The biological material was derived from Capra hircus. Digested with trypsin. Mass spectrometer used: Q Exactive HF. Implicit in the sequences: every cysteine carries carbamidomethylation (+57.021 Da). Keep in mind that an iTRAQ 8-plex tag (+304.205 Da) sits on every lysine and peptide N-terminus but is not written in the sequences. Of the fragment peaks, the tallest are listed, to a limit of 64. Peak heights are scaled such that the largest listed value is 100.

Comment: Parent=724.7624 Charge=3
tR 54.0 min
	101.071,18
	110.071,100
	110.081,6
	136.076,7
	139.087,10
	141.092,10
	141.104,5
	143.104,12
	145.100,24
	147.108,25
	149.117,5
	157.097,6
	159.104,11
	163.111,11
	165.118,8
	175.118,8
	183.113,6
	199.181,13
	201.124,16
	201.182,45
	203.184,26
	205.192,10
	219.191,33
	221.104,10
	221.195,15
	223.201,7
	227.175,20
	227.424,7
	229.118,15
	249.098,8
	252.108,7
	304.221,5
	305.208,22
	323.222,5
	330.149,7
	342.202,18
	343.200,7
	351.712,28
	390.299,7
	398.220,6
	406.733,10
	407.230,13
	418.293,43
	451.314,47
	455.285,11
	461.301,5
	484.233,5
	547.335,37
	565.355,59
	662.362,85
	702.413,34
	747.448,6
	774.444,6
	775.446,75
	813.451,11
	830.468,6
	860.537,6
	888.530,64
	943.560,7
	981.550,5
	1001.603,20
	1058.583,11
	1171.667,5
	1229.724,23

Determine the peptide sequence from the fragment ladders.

The precursor ion at m/z 724.7624 carries charge 3+, so its neutral mass is 2171.265 Da.

Starting from water plus a proton (19.018), the y series reads from the C-terminus:
y1 451.314: +432.296 = K(+304.21)
y2 565.355: +114.041 = N
y3 702.413: +137.058 = H
y4 830.468: +128.055 = Q
y5 943.560: +113.092 = L/I
y6 1058.583: +115.023 = D
y7 1171.667: +113.084 = L/I
Taking the last y ion from MH+ leaves 1000.61 = a gap of unknown composition

b-ion series, N-terminus onward, starting at 1.007 (a proton):
b1 418.293: +417.286 = L/I with the terminal +304.21
b2 547.335: +129.042 = E
b3 662.362: +115.027 = maybe D
b4 775.446: +113.084 = L/I
b5 888.530: +113.084 = L/I
b6 1001.603: +113.073 = L/I
b8 1229.724: +228.121 = a gap, perhaps D + L/I, or E + V

These steps get as far as LE{115.027}LLLLDLQHNK, leaving the gaps open. I and L are not distinguished.

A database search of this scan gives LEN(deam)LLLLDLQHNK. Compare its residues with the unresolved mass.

The gap of 115.027 is N(deam), calculated 115.027.
Whole peptide: calculated 2171.278 Da, measured 2171.265.

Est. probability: 0.99
Peak labels: 101.071 imm(Q), 110.071 imm(H), 199.181 internal LL-CO, 227.175 internal LL, 229.118 internal N(deam)L, 252.108 internal HN, 305.208 tag ion, 342.202 internal N(deam)LL, 343.200 y3-NH3 2+, 351.712 y3 2+, 390.299 a1, 407.230 y4-NH3 2+, 418.293 b1, 451.314 y1, 455.285 internal N(deam)LLL, 547.335 b2, 565.355 y2, 662.362 b3, 702.413 y3, 747.448 y10-NH3 2+, 775.446 b4, 813.451 y4-NH3, 830.468 y4, 860.537 a5, 888.530 b5, 943.560 y5, 1001.603 b6, 1058.583 y6, 1171.667 y7, 1229.724 b8